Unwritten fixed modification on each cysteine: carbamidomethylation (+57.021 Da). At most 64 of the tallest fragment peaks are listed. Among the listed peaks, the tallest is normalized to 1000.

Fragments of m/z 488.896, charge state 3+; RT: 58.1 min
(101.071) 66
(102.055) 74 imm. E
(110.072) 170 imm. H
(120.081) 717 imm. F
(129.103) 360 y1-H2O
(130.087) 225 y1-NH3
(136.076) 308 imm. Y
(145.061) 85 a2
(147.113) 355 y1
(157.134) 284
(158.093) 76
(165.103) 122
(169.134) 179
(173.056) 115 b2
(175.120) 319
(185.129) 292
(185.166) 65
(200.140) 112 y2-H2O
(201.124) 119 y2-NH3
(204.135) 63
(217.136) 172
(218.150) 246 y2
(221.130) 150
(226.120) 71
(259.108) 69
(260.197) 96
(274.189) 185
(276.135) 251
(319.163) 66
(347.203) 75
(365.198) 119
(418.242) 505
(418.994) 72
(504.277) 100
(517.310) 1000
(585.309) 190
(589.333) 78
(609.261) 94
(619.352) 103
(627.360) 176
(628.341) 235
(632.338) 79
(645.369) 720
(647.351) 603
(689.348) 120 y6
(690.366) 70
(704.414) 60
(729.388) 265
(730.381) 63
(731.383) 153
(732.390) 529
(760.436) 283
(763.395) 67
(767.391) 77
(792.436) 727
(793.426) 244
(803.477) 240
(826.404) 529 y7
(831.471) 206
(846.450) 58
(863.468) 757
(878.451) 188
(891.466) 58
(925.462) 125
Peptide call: DGGYFVHNDLEAK (high, 99%)
Elemental formula: C65H93N17O22
Theoretical neutral mass: 1463.6681 Da
Cleavages seen: 5 of 12
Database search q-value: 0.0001
Source protein: Glucosidase II subunit alpha (g.32594, A0A1B6GNL0)
Protein positions: 443-455
Precursor neutral mass: 1463.666 Da
Likely also present: IAFQVATAR, 2+, precursor 488.78. Ions: 175.120 = y1, 185.129 = b2, 347.203 = y3, 418.242 = y4, 517.310 = y5, 645.369 = y6, 792.436 = y7

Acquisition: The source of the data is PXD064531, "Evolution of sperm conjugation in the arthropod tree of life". Recorded for this sample: organism: Cuerna striata; material: spermatostyles (pooled from several males); extract: SDS-PAGE gel slice, in-gel tryptic digest; fraction: gel slice 2. Proteins were subjected to digestion with trypsin. Recorded on Orbitrap Fusion Lumos.